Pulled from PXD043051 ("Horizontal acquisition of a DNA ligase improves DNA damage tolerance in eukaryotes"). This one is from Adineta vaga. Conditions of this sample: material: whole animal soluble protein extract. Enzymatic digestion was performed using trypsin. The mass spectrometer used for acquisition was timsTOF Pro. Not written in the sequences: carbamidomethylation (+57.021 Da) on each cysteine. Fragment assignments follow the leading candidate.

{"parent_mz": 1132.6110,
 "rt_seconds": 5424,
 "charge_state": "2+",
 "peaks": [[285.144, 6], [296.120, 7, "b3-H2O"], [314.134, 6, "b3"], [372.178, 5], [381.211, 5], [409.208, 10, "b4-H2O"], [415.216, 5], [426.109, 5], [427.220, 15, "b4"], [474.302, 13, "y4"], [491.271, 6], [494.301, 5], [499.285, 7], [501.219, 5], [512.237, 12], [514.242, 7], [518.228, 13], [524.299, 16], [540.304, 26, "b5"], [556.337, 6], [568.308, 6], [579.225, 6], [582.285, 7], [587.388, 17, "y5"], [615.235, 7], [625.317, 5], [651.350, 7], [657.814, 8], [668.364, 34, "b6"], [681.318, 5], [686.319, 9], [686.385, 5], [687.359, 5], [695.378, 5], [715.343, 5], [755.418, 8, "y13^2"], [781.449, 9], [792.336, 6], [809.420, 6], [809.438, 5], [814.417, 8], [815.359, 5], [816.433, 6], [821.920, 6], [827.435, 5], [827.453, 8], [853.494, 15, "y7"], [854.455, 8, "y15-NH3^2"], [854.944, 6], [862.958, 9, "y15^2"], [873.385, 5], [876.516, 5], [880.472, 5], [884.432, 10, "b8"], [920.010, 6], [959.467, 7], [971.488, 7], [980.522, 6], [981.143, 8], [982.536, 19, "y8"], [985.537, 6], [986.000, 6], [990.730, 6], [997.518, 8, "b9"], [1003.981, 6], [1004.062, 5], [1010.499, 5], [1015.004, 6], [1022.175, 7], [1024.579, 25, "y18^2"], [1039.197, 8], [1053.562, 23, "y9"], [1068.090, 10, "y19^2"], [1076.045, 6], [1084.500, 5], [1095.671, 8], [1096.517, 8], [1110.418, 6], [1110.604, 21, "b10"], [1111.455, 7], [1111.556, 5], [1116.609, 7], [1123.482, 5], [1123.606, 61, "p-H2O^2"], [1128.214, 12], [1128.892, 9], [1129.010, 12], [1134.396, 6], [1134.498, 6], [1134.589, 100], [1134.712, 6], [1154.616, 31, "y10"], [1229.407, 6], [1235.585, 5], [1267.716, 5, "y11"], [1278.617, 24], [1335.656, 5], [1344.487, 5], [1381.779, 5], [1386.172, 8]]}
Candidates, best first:
1. ESPLLQSELLTAEHELSVLR: 0.99
Mods: none; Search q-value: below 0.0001